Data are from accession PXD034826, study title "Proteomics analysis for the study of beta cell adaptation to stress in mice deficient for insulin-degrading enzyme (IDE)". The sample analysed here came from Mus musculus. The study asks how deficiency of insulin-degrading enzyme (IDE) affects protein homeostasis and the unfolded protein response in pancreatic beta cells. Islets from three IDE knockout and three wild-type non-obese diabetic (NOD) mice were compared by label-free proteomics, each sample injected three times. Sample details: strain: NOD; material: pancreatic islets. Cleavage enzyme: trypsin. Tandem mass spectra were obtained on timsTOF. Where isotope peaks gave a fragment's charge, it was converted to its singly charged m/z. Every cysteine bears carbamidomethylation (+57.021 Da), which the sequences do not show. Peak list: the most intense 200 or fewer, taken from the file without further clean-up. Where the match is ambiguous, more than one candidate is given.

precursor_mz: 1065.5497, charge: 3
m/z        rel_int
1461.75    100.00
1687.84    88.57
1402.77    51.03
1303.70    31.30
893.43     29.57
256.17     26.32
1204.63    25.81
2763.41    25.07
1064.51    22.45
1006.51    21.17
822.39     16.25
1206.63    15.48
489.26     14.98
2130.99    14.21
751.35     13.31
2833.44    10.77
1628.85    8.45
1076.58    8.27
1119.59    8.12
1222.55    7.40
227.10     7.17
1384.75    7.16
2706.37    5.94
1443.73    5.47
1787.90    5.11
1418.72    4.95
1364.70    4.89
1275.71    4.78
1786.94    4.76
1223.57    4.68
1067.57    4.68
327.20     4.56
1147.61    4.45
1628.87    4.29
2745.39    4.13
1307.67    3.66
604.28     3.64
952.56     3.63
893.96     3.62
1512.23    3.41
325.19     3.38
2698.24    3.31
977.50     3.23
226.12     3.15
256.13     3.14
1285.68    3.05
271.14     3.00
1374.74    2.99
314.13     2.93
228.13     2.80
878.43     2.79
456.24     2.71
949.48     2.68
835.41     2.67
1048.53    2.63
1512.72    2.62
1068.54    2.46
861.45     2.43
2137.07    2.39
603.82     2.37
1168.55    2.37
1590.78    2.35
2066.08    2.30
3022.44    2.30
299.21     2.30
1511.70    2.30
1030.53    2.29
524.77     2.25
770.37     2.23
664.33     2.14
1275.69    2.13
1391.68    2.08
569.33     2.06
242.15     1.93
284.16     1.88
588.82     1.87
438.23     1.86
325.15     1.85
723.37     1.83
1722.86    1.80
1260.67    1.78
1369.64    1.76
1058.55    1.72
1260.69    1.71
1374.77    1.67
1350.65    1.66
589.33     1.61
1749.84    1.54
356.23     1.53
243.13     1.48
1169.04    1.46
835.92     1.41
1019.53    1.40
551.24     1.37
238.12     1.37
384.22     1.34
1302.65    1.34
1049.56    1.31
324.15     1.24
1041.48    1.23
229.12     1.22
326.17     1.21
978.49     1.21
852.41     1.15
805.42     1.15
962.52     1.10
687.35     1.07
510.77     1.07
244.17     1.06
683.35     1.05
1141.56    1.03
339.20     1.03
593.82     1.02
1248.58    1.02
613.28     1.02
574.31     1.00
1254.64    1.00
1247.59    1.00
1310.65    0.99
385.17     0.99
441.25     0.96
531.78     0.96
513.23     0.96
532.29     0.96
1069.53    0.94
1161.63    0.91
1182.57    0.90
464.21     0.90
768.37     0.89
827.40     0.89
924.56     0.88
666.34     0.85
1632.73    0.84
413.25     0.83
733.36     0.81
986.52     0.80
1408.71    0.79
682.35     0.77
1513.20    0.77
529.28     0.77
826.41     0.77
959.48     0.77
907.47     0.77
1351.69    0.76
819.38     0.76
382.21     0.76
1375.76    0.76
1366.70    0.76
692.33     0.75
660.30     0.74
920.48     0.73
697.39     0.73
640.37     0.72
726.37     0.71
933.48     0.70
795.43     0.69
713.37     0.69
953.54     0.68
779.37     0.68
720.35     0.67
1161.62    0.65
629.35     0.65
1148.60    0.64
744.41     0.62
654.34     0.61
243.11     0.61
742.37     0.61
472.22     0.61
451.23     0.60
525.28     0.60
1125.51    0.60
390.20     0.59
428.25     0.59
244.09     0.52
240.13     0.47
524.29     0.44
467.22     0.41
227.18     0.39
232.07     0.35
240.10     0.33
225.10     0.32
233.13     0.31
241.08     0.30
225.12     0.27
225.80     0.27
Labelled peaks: nothing assigned
Sequence: not identified